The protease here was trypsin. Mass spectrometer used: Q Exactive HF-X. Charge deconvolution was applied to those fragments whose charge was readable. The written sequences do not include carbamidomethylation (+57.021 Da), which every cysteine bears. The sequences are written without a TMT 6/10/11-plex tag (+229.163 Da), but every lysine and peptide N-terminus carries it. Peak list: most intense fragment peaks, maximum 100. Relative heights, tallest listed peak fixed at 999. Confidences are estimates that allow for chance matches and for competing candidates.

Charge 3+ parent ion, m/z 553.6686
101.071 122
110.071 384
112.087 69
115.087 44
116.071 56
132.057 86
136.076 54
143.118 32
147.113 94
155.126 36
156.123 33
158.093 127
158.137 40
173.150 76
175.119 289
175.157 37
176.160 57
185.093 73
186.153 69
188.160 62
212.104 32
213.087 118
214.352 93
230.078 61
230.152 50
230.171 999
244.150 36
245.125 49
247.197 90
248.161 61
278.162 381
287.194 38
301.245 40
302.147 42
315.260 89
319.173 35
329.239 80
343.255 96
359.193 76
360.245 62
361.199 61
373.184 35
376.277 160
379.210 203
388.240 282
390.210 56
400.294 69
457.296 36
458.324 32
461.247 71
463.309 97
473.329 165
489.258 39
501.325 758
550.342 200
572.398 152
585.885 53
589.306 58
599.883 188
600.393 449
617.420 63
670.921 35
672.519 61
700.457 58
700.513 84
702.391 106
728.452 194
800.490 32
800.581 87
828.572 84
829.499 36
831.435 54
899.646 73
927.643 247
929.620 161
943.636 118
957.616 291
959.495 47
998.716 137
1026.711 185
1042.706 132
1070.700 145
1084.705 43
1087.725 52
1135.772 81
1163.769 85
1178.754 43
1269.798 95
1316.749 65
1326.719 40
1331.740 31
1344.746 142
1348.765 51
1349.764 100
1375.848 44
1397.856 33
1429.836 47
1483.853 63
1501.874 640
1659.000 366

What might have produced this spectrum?
1. LKQELQAAGSR (99%)

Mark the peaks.
mz,ion
230.17,tag ion
1659.00,precursor
957.62,b_4
175.12,y_1
599.88,b_6^2
929.62,a_4
1070.70,b_5
1042.71,a_5
158.09,y_1-17
101.07,imm(Q)
702.39,y_7
343.26,b_1
1269.80,b_7
315.26,a_1
800.58,a_3
828.57,b_3
700.51,b_2
461.25,y_5
112.09,imm(R-17)
1316.75,y_10
672.52,a_2
589.31,y_6
390.21,y_4
831.44,y_8
245.13,y_2-17
959.50,y_9
302.15,y_3-17
373.18,y_4-17
319.17,y_3
670.92,b_8^2
1397.86,b_9

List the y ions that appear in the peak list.
y1, y3, y4, y5, y6, y7, y8, y9 and y10.

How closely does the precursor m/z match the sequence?
Calculated m/z: 553.6700; error: -2.5 ppm.

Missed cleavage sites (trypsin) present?
The count is 1, after K2.

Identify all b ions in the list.
b1, b2, b3, b4, b5, b6, b7, b8 and b9.